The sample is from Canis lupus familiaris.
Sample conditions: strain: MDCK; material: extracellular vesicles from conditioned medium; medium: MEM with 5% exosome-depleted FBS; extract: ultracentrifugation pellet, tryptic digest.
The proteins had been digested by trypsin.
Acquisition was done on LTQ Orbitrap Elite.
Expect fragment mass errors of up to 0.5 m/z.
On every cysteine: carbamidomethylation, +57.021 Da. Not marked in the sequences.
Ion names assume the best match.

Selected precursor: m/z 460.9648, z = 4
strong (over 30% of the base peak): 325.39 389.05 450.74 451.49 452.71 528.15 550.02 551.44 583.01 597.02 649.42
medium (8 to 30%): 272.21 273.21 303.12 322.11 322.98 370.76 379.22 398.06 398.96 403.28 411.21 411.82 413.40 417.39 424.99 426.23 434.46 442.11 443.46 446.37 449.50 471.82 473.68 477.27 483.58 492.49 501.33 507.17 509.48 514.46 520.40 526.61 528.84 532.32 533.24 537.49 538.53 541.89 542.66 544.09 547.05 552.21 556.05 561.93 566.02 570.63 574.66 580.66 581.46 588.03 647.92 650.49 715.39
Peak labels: 649.42 is y5, 528.15 is b9(2+), 597.02 is b10(2+), 398.06 is b7(2+) or y10(3+), 451.49 is y3 or y11(3+)
Ranking:
#1 HRPVCSGTCHPTEFR, very strong, 98%
PTMs: only the fixed ones
Precursor error: +2.4 ppm
Backbone bonds with an ion: 2 of 14
Organism: Canis lupus
Observed mass: 1839.830 Da